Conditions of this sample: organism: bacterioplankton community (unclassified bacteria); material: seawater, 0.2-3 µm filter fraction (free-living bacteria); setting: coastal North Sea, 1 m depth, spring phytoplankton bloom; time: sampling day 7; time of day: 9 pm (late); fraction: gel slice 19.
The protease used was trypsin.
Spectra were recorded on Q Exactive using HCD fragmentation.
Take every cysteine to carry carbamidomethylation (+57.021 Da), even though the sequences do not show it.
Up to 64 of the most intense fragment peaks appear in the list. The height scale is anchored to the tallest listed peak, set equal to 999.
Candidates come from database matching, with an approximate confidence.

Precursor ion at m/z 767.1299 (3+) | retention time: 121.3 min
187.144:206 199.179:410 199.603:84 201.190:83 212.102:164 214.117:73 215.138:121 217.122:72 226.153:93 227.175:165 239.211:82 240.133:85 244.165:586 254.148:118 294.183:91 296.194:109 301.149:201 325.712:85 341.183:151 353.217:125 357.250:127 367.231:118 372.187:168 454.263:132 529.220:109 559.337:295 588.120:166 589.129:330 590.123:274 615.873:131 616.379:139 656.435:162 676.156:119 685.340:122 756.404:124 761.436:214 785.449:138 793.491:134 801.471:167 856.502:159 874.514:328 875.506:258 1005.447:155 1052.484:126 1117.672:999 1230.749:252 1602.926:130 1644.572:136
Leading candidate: LLGTVTIASGGVLPNIHSVLLPK - 90%
Mods: none
Monoisotopic mass: 2298.3675 Da
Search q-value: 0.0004
Measured neutral mass: 2298.368 Da
Stretches of unproven order: G3-I7, A8-S9, G10-V12, P14-I16, S18-L20, P22-K23
Fragment matches:
ion	m/z
int. TI-28	187.144
a2	199.179
int. PN	212.102
int. GGV	214.117
int. TI	215.138
y2-18	226.153
b2	227.175
y2	244.165
int. SGGV	301.149
y3	357.250
b4-18	367.231
y10^2+	559.337
y11^2+	615.873
y11^2+ isotope	616.379
y6	656.435
y7	793.491
y16^2+	801.471
b9	856.502
y10	1117.672
y11	1230.749